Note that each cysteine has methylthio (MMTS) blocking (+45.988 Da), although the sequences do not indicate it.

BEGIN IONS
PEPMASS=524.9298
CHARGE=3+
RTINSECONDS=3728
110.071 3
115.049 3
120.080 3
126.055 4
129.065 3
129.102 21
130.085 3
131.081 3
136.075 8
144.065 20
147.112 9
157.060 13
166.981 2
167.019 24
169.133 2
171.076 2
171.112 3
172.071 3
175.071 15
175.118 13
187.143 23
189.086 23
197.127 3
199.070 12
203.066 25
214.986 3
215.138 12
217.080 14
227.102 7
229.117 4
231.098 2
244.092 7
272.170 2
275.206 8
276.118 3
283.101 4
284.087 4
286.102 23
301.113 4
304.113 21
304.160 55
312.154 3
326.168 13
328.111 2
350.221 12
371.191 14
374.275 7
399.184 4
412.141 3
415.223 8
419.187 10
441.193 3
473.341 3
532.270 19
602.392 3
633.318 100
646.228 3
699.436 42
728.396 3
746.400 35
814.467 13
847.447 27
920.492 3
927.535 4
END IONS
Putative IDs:
1) DTEGNELDPEVVKK - very strong
PTMs: none; Molecular formula: C66H109N17O27; Precursor error: -0.2 ppm; Intensity explained: 26%; Bonds covered: 8 of 13; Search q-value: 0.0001; Precursor neutral mass: 1571.768 Da; Order not fixed by the main ion series: D1-T2, E3-E6, P9-E10
What each peak is: y1-18 (129.102) | y1-17 (130.085) | y1 (147.112) | a2 (189.086) | b2-18 (199.070) | b2 (217.080) | y2 (275.206) | int. EGN-18 (283.101) | int. EGN (301.113) | int. LDP (326.168) | b3-18 (328.111) | y6(2+) (350.221) | y3 (374.275) | int. DPEV (441.193) | y4 (473.341) | b6 (646.228) | y6 (699.436) | y7 (814.467)

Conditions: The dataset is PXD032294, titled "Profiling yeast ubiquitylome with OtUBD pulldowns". Species: Saccharomyces cerevisiae. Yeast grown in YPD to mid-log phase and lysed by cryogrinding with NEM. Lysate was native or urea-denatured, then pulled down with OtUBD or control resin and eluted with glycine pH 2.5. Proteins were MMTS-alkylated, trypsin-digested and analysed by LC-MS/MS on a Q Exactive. Experimental condition: material: whole cell lysate, affinity pulldown eluate; medium: YPD; time: mid-exponential phase. Proteins were proteolysed with trypsin. Instrument: Q Exactive.